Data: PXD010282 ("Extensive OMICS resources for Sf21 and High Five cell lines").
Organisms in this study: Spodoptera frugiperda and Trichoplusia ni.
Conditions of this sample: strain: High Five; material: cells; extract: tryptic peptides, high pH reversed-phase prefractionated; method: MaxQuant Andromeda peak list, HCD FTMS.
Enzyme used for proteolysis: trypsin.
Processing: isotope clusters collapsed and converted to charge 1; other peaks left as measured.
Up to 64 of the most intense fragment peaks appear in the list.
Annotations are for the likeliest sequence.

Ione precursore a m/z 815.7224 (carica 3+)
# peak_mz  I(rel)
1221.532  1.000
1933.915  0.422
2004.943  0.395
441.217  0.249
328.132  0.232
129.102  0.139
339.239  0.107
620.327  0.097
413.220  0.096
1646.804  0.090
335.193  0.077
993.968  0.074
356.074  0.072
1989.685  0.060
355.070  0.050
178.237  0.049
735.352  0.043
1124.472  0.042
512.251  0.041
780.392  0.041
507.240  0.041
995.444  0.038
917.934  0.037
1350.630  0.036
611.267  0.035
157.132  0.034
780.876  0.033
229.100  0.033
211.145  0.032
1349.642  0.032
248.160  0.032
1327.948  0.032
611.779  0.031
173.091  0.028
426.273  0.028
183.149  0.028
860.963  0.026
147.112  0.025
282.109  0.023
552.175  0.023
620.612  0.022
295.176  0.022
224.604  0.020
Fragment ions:
- y1 +K, 147.112
- y2 +T, 248.160
- y3 +S, 335.193
- y5 +GD, 507.240
- y6 +L, 620.327
- y7 +D, 735.352
- y9 +EM, 995.444
- y10 +E, 1124.472
- y11 +P, 1221.532
- y11²⁺, 611.267
- y12 +K, 1349.642
- y14²⁺ +PL, 780.392
- y15 +S, 1646.804
- y18 +TAD, 1933.915
- y19 +A, 2004.943
- b3 +C(pyrocam)LA, 328.132
- b4 +L, 441.217
- b5 +A, 512.251
- y1-H2O, 129.102
- y19-H2O²⁺, 993.968
- a2, 229.100
- a4, 413.220
- AT internal, 173.091
- PL-CO internal, 183.149
- PL internal, 211.145
- PLK internal, 339.239
- SPLK internal, 426.273
Best match: C(pyrocam)LALATADSPLKPEEMDLGDSTK
Match confidence: 0.70
Neutral mass: 2444.145 Da